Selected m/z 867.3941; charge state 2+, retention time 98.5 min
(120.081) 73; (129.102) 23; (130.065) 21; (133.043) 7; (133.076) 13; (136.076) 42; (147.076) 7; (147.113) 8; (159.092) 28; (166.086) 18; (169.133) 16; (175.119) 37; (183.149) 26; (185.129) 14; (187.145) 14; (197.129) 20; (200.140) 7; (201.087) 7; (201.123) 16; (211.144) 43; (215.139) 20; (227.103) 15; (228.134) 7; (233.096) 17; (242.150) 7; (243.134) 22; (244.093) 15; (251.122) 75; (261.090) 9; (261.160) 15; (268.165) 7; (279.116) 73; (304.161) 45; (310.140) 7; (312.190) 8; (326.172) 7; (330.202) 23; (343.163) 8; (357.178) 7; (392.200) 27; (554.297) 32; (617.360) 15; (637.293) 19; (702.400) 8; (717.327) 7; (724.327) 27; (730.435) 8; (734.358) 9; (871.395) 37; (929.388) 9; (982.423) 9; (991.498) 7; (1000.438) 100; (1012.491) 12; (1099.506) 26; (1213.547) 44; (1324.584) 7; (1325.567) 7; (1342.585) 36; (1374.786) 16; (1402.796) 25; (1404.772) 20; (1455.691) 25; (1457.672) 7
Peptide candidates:
1. MFLENVEFSAFDER (prob. 99%)
Modified residues: none; Elemental formula: C78H112N18O25S; Error: -1.7 ppm; Share of listed intensity explained: 55%; Source protein: cysteine--tRNA ligase (GL50803_005867, E2RTX1); Position in protein: 590-603; Species: Giardia intestinalis; Precursor neutral mass: 1732.774 Da
Identified fragments:
175.119,y(1)
304.161,y(2)
637.293,y(5)
724.327,y(6)
871.395,y(7)
1000.438,y(8)
1099.506,y(9)
1213.547,y(10)
1342.585,y(11)
279.116,b(2)
392.200,b(3)
734.358,b(6)
982.423,y(8)-H2O
1324.584,y(11)-H2O
1325.567,y(11)-NH3
717.327,b(6)-NH3
251.122,a(2)
215.139,int. LE-CO
243.134,int. LE
244.093,int. EN
261.160,int. FL
343.163,int. ENV
357.178,int. LEN
120.081,F immonium

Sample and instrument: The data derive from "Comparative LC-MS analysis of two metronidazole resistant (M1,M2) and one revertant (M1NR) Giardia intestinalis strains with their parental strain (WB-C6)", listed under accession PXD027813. In terms of species, the sample is from Giardia lamblia ATCC 50803. Digestion of the proteins employed trypsin. Which instrument and fragmentation? Q Exactive Plus and HCD.